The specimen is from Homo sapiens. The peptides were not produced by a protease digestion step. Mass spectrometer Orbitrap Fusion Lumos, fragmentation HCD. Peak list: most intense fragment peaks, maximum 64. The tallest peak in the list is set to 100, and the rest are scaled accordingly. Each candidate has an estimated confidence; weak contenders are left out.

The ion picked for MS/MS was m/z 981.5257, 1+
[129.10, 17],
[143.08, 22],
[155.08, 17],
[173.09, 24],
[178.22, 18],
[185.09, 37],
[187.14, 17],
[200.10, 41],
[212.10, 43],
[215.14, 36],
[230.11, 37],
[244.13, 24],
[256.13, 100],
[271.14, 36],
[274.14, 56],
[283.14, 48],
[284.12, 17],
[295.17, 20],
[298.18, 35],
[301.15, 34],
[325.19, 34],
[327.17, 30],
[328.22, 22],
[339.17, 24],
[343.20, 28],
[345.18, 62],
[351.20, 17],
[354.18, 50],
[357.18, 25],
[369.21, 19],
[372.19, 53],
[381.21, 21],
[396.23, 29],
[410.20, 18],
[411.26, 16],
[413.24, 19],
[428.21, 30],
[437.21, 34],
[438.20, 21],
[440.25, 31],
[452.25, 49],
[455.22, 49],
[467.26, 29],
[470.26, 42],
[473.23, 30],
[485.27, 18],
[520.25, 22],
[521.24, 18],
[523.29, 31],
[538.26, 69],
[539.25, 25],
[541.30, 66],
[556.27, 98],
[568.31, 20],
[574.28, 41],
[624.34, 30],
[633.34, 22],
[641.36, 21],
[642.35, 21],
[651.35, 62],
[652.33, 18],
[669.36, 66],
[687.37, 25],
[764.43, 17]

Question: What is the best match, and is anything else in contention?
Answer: {"TTAAQTLLY": "99%"}

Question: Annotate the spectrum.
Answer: y2 295.17 | b3 274.14 | b4 345.18 | b5 473.23 | b6 574.28 | b7 687.37 | b4-18 327.17 | b5-18 455.22 | b6-18 556.27 | b7-18 669.36 | internal TAA 244.13 | internal AAQ 271.14 | internal AQT-18 283.14 | internal AQT 301.15 | internal QTL-18 325.19 | internal TLL 328.22 | internal QTL 343.20 | internal TAAQ 372.19

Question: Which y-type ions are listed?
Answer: y2.